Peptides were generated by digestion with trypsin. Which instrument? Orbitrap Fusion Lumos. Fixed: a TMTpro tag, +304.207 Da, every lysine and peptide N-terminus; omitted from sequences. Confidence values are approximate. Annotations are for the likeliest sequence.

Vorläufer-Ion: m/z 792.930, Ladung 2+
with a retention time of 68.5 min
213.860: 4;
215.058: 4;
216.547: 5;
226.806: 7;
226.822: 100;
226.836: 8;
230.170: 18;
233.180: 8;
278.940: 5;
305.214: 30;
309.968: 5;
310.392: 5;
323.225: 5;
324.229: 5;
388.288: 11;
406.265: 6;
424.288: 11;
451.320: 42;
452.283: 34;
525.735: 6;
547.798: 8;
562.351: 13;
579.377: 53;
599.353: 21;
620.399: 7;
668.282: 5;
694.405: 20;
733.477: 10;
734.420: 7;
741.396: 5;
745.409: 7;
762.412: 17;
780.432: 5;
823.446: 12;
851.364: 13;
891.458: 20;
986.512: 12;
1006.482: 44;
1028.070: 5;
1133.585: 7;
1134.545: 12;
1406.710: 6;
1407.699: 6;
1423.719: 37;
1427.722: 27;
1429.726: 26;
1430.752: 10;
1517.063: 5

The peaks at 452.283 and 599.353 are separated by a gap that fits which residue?
Gap of 147.070 observed, consistent with residue mass 147.068 for phenylalanine (F).

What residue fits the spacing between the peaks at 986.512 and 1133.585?
The gap comes to 147.073. The residue that fits is phenylalanine (F), residue mass 147.068.

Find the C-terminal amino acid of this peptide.
Lysine, written K.

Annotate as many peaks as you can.
451.320 [y1], 579.377 [y2], 694.405 [y3], 823.446 [y4], 986.512 [y5], 1133.585 [y6], 452.283 [b1], 599.353 [b2], 762.412 [b3], 891.458 [b4], 1006.482 [b5], 1134.545 [b6], 562.351 [y2-NH3], 424.288 [a1], 734.420 [a3], 305.214 [intact tag]

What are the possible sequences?
FFYEN[Deamidated]QK (prob. 99%)

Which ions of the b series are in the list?
b1, b2, b3, b4, b5 and b6.

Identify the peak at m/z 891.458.
mz=891.458; ion=b4; description=the first 4 residues (FFYE), charge 1+

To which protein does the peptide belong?
5'-nucleotidase (Bd3551, Q6MHJ1), residues 249 to 255.